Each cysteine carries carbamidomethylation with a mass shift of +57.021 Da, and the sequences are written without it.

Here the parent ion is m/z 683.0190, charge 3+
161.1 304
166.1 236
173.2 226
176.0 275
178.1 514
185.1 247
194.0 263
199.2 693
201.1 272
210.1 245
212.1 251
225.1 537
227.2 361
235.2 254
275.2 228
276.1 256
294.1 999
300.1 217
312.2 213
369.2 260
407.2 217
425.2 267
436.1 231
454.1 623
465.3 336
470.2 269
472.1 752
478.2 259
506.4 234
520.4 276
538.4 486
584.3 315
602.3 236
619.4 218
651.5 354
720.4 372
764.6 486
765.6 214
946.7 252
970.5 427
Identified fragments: y1 +F = 166.1, y4 +PSD = 465.3, y5 +H = 602.3, y8 +ACH = 970.5, b2 +LL = 227.2, b5 +SHS = 538.4, b6 +L = 651.5, b7 +L = 764.6, b5-H2O = 520.4, b9-H2O = 946.7, a2 = 199.2, b7 M+1 = 765.6
Proposed peptide: LLSHSLLVTLACHHPSDF (prob. 0.90)
Modified residues: only the fixed ones
Calculated monoisotopic mass: 2046.0357 Da
Matched intensity: 32%
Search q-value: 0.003
Termini: one end was not made by the enzyme
Stretches of unproven order: S3-S5, V8-L10, A11-H13, P15-D17

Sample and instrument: Cleaved with trypsin. Ion dissociation was performed by HCD. Fragment tolerance: 0.5 m/z.